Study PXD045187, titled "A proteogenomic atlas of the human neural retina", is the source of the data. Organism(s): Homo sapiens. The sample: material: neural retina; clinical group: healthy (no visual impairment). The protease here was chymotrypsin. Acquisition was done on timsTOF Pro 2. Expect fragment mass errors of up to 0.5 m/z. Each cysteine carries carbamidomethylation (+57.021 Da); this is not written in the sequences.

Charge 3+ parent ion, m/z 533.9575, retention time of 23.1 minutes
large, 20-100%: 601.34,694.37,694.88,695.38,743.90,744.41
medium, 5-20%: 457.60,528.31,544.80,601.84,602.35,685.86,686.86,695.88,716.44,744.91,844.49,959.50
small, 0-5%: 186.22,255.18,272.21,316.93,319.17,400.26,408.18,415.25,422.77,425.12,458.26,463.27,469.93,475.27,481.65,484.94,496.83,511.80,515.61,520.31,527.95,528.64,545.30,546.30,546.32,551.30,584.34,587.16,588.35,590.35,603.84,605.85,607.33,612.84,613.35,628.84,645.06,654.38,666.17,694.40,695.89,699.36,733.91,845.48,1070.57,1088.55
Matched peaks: y2 319.17 | y6(2+) 422.77 | y3 475.27 | y8(2+) 544.80 | y4 588.35 | y9(2+) 601.34 | y10(2+) 694.37 | y5 716.44 | y11(2+) 743.90 | y6 844.49 | y6 13C 845.48 | y7 959.50 | y8 1088.55
ID: IVWLEDQKIRHY (0.99)
Mods: none
Formula: C75H114N20O19
Theoretical neutral mass: 1598.8569 Da
Precursor mass error: -3.9 ppm
Share of listed intensity explained: 40%
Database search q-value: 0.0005
From protein: RNA transcription, translation and transport factor protein (RTRAF, Q9Y224)
Residues: 29-40
Species: Homo sapiens